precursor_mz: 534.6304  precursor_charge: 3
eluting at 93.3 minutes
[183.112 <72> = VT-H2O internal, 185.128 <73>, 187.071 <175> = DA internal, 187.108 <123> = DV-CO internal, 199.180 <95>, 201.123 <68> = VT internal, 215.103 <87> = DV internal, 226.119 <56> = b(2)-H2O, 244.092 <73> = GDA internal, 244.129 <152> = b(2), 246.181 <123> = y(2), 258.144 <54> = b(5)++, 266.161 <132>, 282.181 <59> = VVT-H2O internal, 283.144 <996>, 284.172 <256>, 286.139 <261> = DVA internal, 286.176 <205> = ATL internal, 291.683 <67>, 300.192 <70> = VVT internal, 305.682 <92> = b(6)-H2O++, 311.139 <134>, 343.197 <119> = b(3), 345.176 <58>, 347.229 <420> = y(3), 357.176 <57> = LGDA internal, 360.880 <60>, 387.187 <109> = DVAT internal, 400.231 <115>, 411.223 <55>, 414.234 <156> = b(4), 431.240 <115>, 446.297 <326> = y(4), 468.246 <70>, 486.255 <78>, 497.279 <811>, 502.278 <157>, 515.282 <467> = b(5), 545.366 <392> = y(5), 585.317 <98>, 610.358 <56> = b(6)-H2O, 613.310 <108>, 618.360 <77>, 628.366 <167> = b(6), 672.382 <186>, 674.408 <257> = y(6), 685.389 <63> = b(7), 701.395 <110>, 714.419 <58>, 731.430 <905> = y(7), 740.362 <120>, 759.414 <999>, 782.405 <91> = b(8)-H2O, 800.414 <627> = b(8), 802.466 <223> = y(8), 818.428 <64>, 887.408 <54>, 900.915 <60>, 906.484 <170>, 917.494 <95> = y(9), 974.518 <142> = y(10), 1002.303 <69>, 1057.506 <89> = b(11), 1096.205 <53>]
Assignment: KDVATLGDAGEVVTVK
ID confidence: 99%
Modifications: none; From protein: Large ribosomal subunit protein bL9 (rplI, Q8KAM4); Position in protein: 7-22; Species: Chlorobaculum tepidum

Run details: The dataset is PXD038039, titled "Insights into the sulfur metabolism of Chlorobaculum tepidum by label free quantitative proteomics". Taxon: Chlorobaculum tepidum TLS. Sample conditions: material: whole cell lysate; time: 40 hours post incubation. Enzymatic digestion was performed using trypsin. Fragmentation technique: HCD.